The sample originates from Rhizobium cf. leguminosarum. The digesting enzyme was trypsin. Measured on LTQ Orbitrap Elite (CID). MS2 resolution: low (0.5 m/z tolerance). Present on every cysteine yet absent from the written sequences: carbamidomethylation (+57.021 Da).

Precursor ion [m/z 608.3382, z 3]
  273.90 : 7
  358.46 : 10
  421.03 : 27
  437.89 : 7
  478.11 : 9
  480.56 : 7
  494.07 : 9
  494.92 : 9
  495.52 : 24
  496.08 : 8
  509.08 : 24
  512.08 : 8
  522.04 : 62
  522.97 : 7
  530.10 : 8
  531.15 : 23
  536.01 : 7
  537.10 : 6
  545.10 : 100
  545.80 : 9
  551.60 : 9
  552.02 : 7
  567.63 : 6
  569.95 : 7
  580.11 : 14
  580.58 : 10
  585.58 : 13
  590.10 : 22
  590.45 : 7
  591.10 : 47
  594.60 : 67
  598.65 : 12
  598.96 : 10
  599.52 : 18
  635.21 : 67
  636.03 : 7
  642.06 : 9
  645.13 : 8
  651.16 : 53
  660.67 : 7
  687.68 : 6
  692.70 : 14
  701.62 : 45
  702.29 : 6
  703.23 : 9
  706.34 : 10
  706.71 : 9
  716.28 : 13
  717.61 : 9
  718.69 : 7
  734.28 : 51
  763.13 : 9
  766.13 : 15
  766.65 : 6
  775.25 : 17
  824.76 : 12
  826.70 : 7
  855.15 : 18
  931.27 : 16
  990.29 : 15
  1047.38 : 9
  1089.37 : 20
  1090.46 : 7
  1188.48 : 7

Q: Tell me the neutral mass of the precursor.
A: The m/z less the proton mass (1.00728), all multiplied by 3, is 1821.993 Da.

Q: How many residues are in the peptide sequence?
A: Residues: 16.

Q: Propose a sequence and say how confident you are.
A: LVEHLPADDVVLTFVR
ID confidence: firm
Next best: n/a

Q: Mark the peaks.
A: y2+ 273.90, y3+ 421.03, y4+ 522.04, y5+ 635.21, y6+ 734.28, y10++ 567.63, y15++ 855.15, b9+ 990.29, b9++ 495.52, b10+ 1089.37, b10++ 545.10, b11+ 1188.48, b11++ 594.60, b12++ 651.16, b13++ 701.62, b14++ 775.25, b15++ 824.76, y6-H2O+ 716.28, b13-H2O++ 692.70, y4+ M+1 522.97, y5+ M+1 636.03, b10+ M+1 1090.46